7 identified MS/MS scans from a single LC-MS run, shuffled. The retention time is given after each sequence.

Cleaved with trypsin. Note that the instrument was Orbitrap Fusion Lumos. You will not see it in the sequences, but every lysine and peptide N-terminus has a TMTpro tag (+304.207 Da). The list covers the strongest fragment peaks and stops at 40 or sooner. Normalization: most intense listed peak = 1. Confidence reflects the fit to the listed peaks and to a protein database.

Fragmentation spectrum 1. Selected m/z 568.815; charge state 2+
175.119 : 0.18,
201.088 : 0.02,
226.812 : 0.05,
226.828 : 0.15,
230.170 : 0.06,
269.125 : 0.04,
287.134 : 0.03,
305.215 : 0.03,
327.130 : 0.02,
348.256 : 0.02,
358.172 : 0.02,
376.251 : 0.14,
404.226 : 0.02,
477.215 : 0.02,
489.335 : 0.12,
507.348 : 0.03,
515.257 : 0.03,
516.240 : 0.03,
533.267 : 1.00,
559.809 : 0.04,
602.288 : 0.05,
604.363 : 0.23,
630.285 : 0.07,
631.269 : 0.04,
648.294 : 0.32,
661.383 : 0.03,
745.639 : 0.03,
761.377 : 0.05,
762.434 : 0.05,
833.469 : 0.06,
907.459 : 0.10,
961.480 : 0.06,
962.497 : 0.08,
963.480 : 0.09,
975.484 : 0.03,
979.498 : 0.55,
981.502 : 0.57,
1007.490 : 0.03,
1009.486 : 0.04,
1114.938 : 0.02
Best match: AIN(+0.98)GTAER
Confidence: very strong
Ion assignments: 175.119 is y_1 | 533.267 is y_5 | 648.294 is y_6 | 761.377 is y_7 | 376.251 is b_1 | 489.335 is b_2 | 604.363 is b_3 | 661.383 is b_4 | 762.434 is b_5 | 833.469 is b_6 | 287.134 is y_2-NH3 | 358.172 is y_3-NH3 | 515.257 is y_5-H2O | 516.240 is y_5-NH3 | 630.285 is y_6-H2O | 631.269 is y_6-NH3 | 348.256 is a_1 | 559.809 is parent-H2O++ | 201.088 is internal AE | 305.215 is cleaved tag
RT: 33.0 min

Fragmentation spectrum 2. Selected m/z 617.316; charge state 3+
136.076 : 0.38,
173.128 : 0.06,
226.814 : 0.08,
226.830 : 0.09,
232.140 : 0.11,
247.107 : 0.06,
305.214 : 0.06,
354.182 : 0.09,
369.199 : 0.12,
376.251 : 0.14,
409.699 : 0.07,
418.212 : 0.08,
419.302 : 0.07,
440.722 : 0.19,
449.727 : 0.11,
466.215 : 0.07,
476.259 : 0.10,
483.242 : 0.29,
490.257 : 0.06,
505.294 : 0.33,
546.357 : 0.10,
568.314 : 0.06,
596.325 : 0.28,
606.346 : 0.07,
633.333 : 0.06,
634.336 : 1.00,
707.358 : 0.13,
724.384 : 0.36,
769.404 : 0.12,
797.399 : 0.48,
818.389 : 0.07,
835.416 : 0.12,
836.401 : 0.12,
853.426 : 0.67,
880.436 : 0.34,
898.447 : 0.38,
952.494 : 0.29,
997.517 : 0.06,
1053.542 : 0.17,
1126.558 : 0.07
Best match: AQ(+0.98)EYTVEQLNHGR
Confidence: very strong
Ion assignments: 232.140 is y_2 | 369.199 is y_3 | 483.242 is y_4 | 596.325 is y_5 | 724.384 is y_6 | 853.426 is y_7 | 952.494 is y_8 | 1053.542 is y_9 | 376.251 is b_1 | 505.294 is b_2 | 634.336 is b_3 | 797.399 is b_4 | 898.447 is b_5 | 997.517 is b_6 | 1126.558 is b_7 | 466.215 is y_4-NH3 | 707.358 is y_6-NH3 | 354.182 is y_6-NH3++ | 835.416 is y_7-H2O | 836.401 is y_7-NH3 | 418.212 is y_7-H2O++ | 880.436 is b_5-H2O | 606.346 is a_3 | 769.404 is a_4 | 136.076 is imm(Y) | 305.214 is cleaved tag
RT: 48.2 min

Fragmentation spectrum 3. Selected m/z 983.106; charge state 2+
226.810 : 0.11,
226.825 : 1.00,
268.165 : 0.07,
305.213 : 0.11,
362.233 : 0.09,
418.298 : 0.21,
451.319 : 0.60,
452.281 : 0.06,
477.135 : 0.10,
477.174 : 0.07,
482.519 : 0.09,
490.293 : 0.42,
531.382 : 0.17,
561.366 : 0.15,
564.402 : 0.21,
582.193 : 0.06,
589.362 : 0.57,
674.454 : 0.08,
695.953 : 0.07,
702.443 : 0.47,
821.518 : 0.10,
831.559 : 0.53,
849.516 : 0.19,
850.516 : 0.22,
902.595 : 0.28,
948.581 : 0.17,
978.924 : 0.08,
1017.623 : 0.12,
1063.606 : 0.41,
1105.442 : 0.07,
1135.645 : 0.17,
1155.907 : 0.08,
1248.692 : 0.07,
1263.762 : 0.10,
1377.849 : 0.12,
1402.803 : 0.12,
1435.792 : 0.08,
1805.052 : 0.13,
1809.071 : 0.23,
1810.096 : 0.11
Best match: GQVIFVDAPGLIK
Confidence: very strong
Ion assignments: 451.319 is y_1 | 564.402 is y_2 | 831.559 is y_5 | 902.595 is y_6 | 1017.623 is y_7 | 1263.762 is y_9 | 362.233 is b_1 | 490.293 is b_2 | 589.362 is b_3 | 702.443 is b_4 | 849.516 is b_5 | 948.581 is b_6 | 1063.606 is b_7 | 561.366 is a_3 | 674.454 is a_4 | 821.518 is a_5 | 268.165 is internal PGL | 305.213 is cleaved tag
RT: 84.8 min

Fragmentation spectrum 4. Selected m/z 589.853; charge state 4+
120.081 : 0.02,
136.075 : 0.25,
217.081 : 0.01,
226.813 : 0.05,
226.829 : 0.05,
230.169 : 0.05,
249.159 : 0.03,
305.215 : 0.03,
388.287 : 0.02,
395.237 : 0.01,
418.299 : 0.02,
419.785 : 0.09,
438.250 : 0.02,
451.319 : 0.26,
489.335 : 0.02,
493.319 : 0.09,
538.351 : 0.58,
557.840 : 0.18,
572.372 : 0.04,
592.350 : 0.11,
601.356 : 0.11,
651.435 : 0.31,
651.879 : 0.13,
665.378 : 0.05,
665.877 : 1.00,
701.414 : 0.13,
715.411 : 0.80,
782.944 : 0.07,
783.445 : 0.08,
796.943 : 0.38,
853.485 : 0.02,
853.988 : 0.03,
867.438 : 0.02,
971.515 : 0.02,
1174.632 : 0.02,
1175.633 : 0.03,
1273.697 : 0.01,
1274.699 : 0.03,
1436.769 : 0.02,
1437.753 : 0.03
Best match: TKFESEVYILSK
Confidence: very strong
Ion assignments: 451.319 is y_1 | 538.351 is y_2 | 651.435 is y_3 | 419.785 is b_2++ | 493.319 is b_3++ | 557.840 is b_4++ | 601.356 is b_5++ | 665.877 is b_6++ | 715.411 is b_7++ | 796.943 is b_8++ | 853.485 is b_9++ | 592.350 is b_5-H2O++ | 217.081 is internal ES | 120.081 is imm(F) | 136.075 is imm(Y) | 305.215 is cleaved tag | 853.988 is b_9++ 13C
RT: 76.9 min

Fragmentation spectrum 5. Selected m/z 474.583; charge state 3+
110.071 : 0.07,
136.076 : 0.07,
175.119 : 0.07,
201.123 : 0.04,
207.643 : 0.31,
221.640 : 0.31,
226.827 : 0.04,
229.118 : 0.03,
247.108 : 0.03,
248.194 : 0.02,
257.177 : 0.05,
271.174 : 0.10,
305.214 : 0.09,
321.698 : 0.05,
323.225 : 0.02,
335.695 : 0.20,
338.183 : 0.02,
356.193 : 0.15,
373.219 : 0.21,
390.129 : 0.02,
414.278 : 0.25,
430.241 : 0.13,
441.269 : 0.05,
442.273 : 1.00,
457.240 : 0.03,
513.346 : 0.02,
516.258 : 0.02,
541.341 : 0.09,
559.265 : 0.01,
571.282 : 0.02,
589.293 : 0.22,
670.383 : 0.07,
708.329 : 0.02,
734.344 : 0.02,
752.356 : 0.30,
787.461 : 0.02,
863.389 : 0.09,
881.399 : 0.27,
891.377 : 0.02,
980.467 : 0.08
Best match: HVEYDTPTR
Confidence: very strong
Ion assignments: 175.119 is y_1 | 373.219 is y_3 | 589.293 is y_5 | 752.356 is y_6 | 881.399 is y_7 | 980.467 is y_8 | 442.273 is b_1 | 221.640 is b_1++ | 541.341 is b_2 | 271.174 is b_2++ | 670.383 is b_3 | 335.695 is b_3++ | 356.193 is y_3-NH3 | 457.240 is y_4-NH3 | 571.282 is y_5-H2O | 734.344 is y_6-H2O | 863.389 is y_7-H2O | 516.258 is b_6-H2O++ | 414.278 is a_1 | 513.346 is a_2 | 201.123 is internal VE-CO | 229.118 is internal VE | 110.071 is imm(H) | 136.076 is imm(Y) | 305.214 is cleaved tag
RT: 33.5 min

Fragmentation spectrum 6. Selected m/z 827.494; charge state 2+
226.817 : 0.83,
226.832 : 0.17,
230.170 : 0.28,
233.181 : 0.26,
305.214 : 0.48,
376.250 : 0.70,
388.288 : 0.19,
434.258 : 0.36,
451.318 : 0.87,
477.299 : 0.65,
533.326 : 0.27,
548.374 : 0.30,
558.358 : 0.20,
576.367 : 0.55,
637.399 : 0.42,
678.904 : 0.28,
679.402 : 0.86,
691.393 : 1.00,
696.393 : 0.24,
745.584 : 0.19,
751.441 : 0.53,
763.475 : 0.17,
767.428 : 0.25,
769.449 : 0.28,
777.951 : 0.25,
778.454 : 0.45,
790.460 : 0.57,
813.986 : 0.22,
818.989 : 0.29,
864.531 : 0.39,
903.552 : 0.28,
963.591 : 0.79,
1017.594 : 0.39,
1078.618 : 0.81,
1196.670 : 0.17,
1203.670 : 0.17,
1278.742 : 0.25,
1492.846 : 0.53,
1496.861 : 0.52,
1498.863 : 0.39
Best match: ATVN(+0.98)VLNWK
Confidence: very strong
Ion assignments: 451.318 is y_1 | 637.399 is y_2 | 751.441 is y_3 | 864.531 is y_4 | 963.591 is y_5 | 1078.618 is y_6 | 1278.742 is y_8 | 376.250 is b_1 | 477.299 is b_2 | 576.367 is b_3 | 691.393 is b_4 | 790.460 is b_5 | 903.552 is b_6 | 1017.594 is b_7 | 1203.670 is b_8 | 558.358 is b_3-H2O | 548.374 is a_3 | 818.989 is parent-NH3++ | 305.214 is cleaved tag
RT: 76.8 min

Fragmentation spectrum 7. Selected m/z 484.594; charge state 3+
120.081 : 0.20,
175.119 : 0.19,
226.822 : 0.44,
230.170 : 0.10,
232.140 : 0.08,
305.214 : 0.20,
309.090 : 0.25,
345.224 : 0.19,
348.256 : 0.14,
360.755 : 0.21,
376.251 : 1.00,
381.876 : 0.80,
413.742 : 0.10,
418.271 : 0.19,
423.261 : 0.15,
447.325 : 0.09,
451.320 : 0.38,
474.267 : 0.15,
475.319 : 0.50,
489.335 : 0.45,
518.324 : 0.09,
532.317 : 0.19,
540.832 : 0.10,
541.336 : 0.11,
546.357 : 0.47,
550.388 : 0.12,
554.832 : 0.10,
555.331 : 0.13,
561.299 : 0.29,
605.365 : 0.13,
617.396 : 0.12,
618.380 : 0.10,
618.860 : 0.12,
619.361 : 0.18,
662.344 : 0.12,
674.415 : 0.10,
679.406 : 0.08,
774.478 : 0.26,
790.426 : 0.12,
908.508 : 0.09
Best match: ALEGDTSEIGR
Confidence: very strong
Ion assignments: 175.119 is y_1 | 232.140 is y_2 | 345.224 is y_3 | 474.267 is y_4 | 561.299 is y_5 | 662.344 is y_6 | 376.251 is b_1 | 489.335 is b_2 | 618.380 is b_3 | 790.426 is b_5 | 348.256 is a_1 | 305.214 is cleaved tag
RT: 47.8 min